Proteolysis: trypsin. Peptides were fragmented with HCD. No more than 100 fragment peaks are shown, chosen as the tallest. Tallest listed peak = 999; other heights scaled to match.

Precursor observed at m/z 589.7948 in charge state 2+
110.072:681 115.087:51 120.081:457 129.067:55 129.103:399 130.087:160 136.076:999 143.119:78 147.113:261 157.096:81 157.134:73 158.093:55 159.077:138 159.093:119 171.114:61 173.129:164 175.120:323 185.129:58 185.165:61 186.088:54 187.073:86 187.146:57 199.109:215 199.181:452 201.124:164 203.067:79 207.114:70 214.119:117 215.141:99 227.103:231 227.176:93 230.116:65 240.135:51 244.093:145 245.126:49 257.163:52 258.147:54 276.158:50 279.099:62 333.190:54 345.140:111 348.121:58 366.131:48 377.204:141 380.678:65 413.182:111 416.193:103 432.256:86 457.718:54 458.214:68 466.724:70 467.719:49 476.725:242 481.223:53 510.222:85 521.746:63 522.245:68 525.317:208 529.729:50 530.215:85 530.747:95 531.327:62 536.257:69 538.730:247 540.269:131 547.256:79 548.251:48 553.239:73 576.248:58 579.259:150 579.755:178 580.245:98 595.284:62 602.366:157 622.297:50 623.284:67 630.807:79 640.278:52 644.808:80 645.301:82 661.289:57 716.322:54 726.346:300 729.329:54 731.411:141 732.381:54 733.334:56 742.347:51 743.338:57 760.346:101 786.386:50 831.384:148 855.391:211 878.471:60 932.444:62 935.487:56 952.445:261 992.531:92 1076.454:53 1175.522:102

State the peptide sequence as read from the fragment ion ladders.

For the precursor at m/z 589.7948 in charge state 2+, the neutral mass is 1177.575 Da.

From the C-terminus, the y series, with water plus one proton (19.018) as its origin:
y1 175.120: +156.102 = R
y3 333.190: +158.070 = a gap consistent with A + S, or G + T
y4 432.256: +99.066 = V
y5 531.327: +99.071 = V
y6 602.366: +71.039 = A
y7 731.411: +129.045 = E
y8 878.471: +147.060 = F
y9 935.487: +57.016 = G
From the last y ion to the intact peptide (MH+): 243.10 = a gap consistent with D + Q, or E + N, or G + W

The b ladder begins at 1.007 (a proton) and is read from the N-terminus:
b(n) 187.073: +186.066 = a gap consistent with W, or A + D, or E + G
b(n) 244.093: +57.020 = G

Reading, N- to C-terminus: <gap 186.066>GGFEAVV<gap 158.070>R (unresolved stretches are given as masses).

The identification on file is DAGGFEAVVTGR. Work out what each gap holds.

186.066 Da is DA, whose residues add up to 186.064.
158.070 Da is TG, whose residues add up to 158.069.
Total: 1177.573 Da calculated, 1177.575 Da from the precursor.

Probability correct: 99%
Peak annotations: 175.120 y1, 333.190 y3, 432.256 y4, 531.327 y5, 602.366 y6, 731.411 y7, 878.471 y8, 935.487 y9, 992.531 y10, 187.073 b2, 244.093 b3, 158.093 y1-NH3, 729.329 b8-H2O, 159.077 a2, 120.081 imm F